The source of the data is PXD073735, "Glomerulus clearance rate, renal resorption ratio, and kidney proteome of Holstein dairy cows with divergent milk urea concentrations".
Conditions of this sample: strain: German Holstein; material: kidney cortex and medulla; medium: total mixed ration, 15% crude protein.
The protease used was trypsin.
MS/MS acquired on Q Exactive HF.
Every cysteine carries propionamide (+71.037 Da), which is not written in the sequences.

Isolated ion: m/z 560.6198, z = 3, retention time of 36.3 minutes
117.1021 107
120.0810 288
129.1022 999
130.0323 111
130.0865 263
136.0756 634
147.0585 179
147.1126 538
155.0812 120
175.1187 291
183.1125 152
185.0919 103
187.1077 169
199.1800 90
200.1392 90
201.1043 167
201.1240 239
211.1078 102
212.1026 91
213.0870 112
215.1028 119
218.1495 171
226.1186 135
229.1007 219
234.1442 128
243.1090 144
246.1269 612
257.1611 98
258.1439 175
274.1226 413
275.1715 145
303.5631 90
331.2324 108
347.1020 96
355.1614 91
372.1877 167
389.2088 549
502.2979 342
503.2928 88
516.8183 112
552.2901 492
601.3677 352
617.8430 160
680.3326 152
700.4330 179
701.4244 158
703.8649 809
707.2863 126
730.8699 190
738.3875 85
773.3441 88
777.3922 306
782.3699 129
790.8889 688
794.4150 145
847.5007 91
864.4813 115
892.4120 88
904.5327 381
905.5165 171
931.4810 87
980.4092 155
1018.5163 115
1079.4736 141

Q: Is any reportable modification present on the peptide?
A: Negative.

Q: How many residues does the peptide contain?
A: It has 15 residues.

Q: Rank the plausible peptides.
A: VCGDSDKGFVVINQK
P(correct): 99%
Next best: nothing close

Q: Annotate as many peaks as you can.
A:
- 120.0810: Imm-F
- 129.1022: y1-H2O
- 130.0865: y1-NH3
- 147.1126: y1
- 243.1090: int(NQ)
- 246.1269: a2
- 257.1611: y2-H2O
- 258.1439: y2-NH3
- 274.1226: b2
- 275.1715: y2
- 347.1020: int(CGD)
- 372.1877: y3-NH3
- 389.2088: y3
- 502.2979: y4
- 516.8183: y9++
- 601.3677: y5
- 617.8430: y11++
- 700.4330: y6
- 703.8649: y13++
- 782.3699: y14-NH3++
- 790.8889: y14++
- 847.5007: y7
- 904.5327: y8
- 980.4092: b9
- 1079.4736: b10

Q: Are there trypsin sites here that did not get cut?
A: missed=1; after K7.

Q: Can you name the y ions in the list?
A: y1, y2, y3, y4, y5, y6, y7, y8, y9, y11, y13 and y14.

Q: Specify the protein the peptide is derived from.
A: T-complex protein 1 subunit zeta (CCT6A, Q3MHL7), residues 281 to 295.